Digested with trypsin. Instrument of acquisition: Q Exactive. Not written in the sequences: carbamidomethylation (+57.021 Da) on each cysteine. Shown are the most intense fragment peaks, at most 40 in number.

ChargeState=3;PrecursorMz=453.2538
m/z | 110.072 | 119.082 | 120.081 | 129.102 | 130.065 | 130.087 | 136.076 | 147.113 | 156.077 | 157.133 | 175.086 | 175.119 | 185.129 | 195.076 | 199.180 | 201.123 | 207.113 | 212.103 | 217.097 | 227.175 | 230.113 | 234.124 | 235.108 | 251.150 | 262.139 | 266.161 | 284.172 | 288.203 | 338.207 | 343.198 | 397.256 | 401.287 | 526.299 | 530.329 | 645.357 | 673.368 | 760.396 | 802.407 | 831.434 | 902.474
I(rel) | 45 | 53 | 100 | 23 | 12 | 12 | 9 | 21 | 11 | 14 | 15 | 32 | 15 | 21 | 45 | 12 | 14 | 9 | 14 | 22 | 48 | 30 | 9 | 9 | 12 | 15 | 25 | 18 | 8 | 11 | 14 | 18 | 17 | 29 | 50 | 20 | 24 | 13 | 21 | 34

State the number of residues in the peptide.
Peptide length = 12 residues.

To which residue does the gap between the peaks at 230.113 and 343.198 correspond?
They sit 113.085 apart, and that matches leucine or isoleucine (L/I) (residue mass 113.084).

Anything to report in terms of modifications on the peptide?
No, none to report.

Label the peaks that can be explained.
- immonium H, 110.07
- immonium F, 120.08
- y1-H2O, 129.10
- y1-NH3, 130.09
- y1, 147.11
- LA-CO internal, 157.13
- LA internal, 185.13
- IL-CO internal, 199.18
- SF-CO internal, 207.11
- b2-H2O, 212.10
- SF-H2O internal, 217.10
- IL internal, 227.18
- b2, 230.11
- SF internal, 235.11
- LH internal, 251.15
- y2-H2O, 266.16
- y2, 284.17
- b3, 343.20
- y3, 397.26
- y4, 526.30
- y5, 673.37
- y6, 760.40
- y7, 831.43
- y8, 902.47

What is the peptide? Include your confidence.
TQILAASFELHK
Confidence in the match: 0.99